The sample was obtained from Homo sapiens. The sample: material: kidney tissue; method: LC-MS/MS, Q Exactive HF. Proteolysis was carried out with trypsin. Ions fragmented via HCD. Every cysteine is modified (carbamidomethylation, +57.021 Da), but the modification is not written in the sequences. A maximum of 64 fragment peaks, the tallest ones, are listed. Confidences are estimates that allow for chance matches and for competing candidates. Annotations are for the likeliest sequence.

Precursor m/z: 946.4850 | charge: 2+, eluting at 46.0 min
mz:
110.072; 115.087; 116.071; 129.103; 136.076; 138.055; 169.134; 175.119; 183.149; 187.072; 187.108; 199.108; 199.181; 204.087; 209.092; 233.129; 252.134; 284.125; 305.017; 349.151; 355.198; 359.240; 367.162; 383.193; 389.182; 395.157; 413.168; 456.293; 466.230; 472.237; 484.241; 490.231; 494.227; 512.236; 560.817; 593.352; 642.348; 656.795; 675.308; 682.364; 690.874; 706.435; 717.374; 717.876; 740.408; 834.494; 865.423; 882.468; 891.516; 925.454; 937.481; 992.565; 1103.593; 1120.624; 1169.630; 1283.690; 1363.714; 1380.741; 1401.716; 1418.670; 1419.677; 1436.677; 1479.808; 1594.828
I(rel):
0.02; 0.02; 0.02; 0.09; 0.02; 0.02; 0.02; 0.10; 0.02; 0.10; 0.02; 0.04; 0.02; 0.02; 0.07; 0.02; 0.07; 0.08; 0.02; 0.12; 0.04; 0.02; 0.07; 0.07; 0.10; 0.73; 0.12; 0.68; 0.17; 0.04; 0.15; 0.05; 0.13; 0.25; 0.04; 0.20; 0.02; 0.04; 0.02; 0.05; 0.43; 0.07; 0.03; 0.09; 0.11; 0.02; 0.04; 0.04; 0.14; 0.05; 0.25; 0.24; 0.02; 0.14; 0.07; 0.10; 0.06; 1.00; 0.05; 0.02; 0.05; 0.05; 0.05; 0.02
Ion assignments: 110.07 [imm H], 136.08 [imm Y], 175.12 [y1], 187.07 [int AD], 199.11 [a2], 209.09 [b2-H2O], 284.13 [int PAD], 359.24 [y3], 383.19 [int PADV], 389.18 [int PYQ], 395.16 [b4-H2O], 413.17 [b4], 456.29 [y4], 484.24 [a5], 490.23 [int PYQT], 494.23 [b5-H2O], 512.24 [b5], 560.82 [y10++], 593.35 [y5], 642.35 [y11++], 675.31 [int PYQTGQ], 682.36 [y12-NH3++], 690.87 [y12++], 706.44 [y6], 740.41 [y13++], 834.49 [y7], 891.52 [y8], 937.48 [precursor-H2O++], 992.57 [y9], 1103.59 [y10-NH3], 1120.62 [y10], 1283.69 [y11], 1363.71 [y12-NH3], 1380.74 [y12], 1418.67 [b13-H2O], 1436.68 [b13], 1479.81 [y13], 1594.83 [y14]
Top hit: EPADVPYQTGQLHPAIR [0.99]
Theoretical neutral mass: 1890.9588 Da
Precursor mass error: -1.8 ppm
Share of listed intensity explained: 82%
Bond coverage: 13 of 16
Protein match: Receptor-type tyrosine-protein phosphatase mu (PTPRM, P28827)
Protein's organism: Homo sapiens
Precursor neutral mass: 1890.955 Da